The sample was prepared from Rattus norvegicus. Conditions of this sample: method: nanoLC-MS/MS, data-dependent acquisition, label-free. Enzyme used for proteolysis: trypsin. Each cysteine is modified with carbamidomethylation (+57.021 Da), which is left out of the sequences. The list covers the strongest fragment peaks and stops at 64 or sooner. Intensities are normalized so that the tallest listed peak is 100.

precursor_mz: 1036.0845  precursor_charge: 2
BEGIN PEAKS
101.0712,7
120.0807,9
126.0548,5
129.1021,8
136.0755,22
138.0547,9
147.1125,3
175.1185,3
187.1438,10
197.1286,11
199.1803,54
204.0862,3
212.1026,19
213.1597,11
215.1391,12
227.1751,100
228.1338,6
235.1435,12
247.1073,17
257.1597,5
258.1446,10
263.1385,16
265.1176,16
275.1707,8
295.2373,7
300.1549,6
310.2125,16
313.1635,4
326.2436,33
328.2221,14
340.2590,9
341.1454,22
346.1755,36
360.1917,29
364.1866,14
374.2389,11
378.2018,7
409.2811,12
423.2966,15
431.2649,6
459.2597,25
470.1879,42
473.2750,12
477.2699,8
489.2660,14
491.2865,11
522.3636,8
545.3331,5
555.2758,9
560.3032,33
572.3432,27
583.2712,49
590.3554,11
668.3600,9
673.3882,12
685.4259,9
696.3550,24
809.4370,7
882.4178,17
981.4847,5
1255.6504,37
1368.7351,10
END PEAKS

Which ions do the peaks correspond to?
147.1125 (y1 +K); 275.1707 (y2 +Q); 374.2389 (y3 +V); 489.2660 (y4 +D); 560.3032 (y5 +A); 673.3882 (y6 +I); 1255.6504 (y11); 1368.7351 (y12 +L); 227.1751 (b2 +LI); 326.2436 (b3 +V); 590.3554 (b5 +YT); 129.1021 (y1-H2O); 257.1597 (y2-H2O); 258.1446 (y2-NH3); 572.3432 (b5-H2O); 685.4259 (b6-H2O); 199.1803 (a2); 300.1549 (IAD internal); 310.2125 (TIL-H2O internal); 328.2221 (TIL internal); 341.1454 (PNE internal); 346.1755 (VYT-H2O internal); 360.1917 (YTI-H2O internal); 364.1866 (VYT internal); 378.2018 (YTI internal); 470.1879 (PNEE internal); 477.2699 (IVYT internal); 491.2865 (YTIL internal); 583.2712 (PNEEL internal); 696.3550 (PNEELI internal); 101.0712 (imm Q); 136.0755 (imm Y)

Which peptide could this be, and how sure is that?
LIVYTILPNEELIADVQK
Estimated confidence: 99%